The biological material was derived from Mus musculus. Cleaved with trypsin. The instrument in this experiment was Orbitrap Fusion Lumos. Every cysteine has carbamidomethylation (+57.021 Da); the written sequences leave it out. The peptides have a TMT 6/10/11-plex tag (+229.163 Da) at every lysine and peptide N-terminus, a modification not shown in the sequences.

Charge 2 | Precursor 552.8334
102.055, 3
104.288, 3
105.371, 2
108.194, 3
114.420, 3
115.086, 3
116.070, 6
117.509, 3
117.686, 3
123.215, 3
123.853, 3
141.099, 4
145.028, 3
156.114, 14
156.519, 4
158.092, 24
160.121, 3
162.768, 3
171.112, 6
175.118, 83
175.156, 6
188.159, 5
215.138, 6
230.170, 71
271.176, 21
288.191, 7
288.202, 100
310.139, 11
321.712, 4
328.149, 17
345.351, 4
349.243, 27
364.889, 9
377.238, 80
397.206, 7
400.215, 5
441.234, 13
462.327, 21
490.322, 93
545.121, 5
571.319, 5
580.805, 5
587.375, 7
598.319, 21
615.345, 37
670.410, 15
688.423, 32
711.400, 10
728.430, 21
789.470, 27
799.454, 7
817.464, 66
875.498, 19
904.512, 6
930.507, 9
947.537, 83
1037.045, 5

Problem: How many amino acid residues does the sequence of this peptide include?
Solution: Residue count: 7.

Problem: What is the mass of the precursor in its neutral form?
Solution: In daltons, 1103.652, from (m/z − 1.00728) × 2.

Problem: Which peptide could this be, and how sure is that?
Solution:
1) FLPTELR	0.95

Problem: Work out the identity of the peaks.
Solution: 102.055 is E immonium; 158.092 is y1-NH3; 175.118 is y1; 230.170 is cleaved tag; 271.176 is y2-NH3; 288.202 is y2; 310.139 is int. PTE-H2O; 328.149 is int. PTE; 349.243 is a1; 377.238 is b1; 400.215 is y3-NH3; 441.234 is int. LPTE; 462.327 is a2; 490.322 is b2; 587.375 is b3; 598.319 is y5-NH3; 615.345 is y5; 670.410 is b4-H2O; 688.423 is b4; 711.400 is y6-NH3; 728.430 is y6; 789.470 is a5; 799.454 is b5-H2O; 817.464 is b5